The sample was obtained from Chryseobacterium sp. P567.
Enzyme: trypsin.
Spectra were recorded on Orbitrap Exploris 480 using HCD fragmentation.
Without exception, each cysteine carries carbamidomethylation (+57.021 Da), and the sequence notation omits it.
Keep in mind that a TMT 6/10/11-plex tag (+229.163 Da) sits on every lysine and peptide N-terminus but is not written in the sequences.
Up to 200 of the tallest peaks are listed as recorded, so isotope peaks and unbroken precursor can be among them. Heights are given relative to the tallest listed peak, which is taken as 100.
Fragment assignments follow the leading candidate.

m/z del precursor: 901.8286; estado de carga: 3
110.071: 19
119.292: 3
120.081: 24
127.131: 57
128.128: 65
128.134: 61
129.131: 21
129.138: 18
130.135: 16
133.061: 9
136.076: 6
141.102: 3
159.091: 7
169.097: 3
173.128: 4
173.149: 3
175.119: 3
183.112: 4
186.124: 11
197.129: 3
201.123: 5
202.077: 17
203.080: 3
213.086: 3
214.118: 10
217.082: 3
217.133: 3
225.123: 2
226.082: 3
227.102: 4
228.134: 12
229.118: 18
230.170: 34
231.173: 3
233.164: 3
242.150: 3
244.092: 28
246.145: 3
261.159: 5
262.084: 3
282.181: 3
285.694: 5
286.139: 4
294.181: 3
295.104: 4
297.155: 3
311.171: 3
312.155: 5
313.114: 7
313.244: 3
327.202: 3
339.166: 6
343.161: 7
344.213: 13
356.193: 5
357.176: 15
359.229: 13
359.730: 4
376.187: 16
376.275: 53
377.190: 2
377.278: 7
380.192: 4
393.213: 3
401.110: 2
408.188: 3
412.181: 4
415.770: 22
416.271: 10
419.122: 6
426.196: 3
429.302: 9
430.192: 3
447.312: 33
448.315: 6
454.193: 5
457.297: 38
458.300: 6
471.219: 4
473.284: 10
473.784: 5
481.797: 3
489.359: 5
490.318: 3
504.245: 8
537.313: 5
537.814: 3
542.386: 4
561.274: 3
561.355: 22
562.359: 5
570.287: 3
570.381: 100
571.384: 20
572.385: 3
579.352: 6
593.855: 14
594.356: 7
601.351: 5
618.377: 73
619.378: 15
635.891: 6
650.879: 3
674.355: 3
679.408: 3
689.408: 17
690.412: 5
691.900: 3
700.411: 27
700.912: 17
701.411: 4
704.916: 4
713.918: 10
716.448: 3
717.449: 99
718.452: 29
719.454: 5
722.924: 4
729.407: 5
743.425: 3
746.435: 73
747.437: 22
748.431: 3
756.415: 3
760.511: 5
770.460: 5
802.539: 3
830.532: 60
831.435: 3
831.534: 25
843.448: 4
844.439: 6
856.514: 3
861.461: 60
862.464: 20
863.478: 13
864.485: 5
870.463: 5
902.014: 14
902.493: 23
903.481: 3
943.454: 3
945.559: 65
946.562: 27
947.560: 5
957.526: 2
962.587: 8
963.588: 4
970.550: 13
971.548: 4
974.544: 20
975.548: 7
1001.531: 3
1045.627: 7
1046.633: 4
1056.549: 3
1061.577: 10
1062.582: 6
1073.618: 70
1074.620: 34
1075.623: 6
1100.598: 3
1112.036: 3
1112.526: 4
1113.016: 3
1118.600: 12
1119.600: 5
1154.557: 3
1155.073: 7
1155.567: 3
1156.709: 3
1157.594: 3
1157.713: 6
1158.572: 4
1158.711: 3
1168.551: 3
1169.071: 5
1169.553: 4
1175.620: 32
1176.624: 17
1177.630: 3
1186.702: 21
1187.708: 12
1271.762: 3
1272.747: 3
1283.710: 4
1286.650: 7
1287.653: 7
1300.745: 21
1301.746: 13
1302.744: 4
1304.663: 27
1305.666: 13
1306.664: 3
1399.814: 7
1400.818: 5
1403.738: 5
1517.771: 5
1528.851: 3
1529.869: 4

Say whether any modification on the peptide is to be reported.
None to report.

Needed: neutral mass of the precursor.
A neutral mass of 2702.464 Da follows from (m/z − 1.00728) × 3.

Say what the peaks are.
y1 +K at 376.275 | y2 +A at 447.312 | y3 +N at 561.355 | y4 +G at 618.377 | y5 +A at 689.408 | y6 +G at 746.435 | y7 +D at 861.461 | y8 +L at 974.544 | y9 +S at 1061.577 | y10 +G at 1118.600 | y11 +G at 1175.620 | y12 +E at 1304.663 | y13 +V at 1403.738 | y14 +N at 1517.771 | b1 +N at 344.213 | b2 +I at 457.297 | b3 +I at 570.381 | b4 +F at 717.449 | b5 +L at 830.532 | b6 +D at 945.559 | b7 +Q at 1073.618 | b8 +L at 1186.702 | b9 +N at 1300.745 | b10 +V at 1399.814 | b11 +E at 1528.851 | y4-NH3 at 601.351 | y6-NH3 at 729.407 | y7-H2O at 843.448 | y7-NH3 at 844.439 | y8-NH3 at 957.526 | y10-H2O at 1100.598 | y12-H2O at 1286.650 | b9-NH3 at 1283.710 | a2 at 429.302 | a3 at 542.386 | a5 at 802.539 | a7 at 1045.627 | a8 at 1158.711 | a9 at 1272.747 | internal SL-CO at 173.128 | internal SL-H2O at 183.112 | internal NV-CO at 186.124 | internal SL at 201.123 | internal NV at 214.118 | internal LN at 228.134 | internal LD at 229.118 | internal IF-CO at 233.164 | internal QL at 242.150 | internal DQ at 244.092 | internal IF at 261.159 | internal VEG at 286.139 | internal LNV at 327.202 | internal NVE at 343.161 | internal QLN at 356.193 | internal LDQ at 357.176 | internal FLD at 376.187 | internal DQLN at 471.219 | internal FLDQ at 504.245 | F immonium at 120.081 | whole tag at 230.170 | tag reporter at 127.131 | tag reporter at 128.128 | tag reporter at 128.134 | tag reporter at 129.131 | tag reporter at 129.138 | tag reporter at 130.135 | whole tag M+1 at 231.173 | internal FLD M+1 at 377.190 | y1 M+1 at 377.278 | y2 M+1 at 448.315 | b2 M+1 at 458.300 | y3 M+1 at 562.359 | b3 M+1 at 571.384 | b3 M+2 at 572.385 | y4 M+1 at 619.378 | y5 M+1 at 690.412 | b4 M+1 at 718.452 | b4 M+2 at 719.454 | y6 M+1 at 747.437 | b5 M+1 at 831.534 | y7 M+1 at 862.464 | b6 M+1 at 946.562 | b6 M+2 at 947.560 | y8 M+1 at 975.548 | a7 M+1 at 1046.633 | y9 M+1 at 1062.582 | b7 M+1 at 1074.620 | b7 M+2 at 1075.623 | y10 M+1 at 1119.600 | y11 M+1 at 1176.624 | y11 M+2 at 1177.630 | b8 M+1 at 1187.708 | y12-H2O M+1 at 1287.653 | b9 M+1 at 1301.746 | b9 M+2 at 1302.744 | y12 M+1 at 1305.666 | y12 M+2 at 1306.664 | b10 M+1 at 1400.818

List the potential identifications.
1. NIIFLDQLNVEGGSLDGAGNAK, high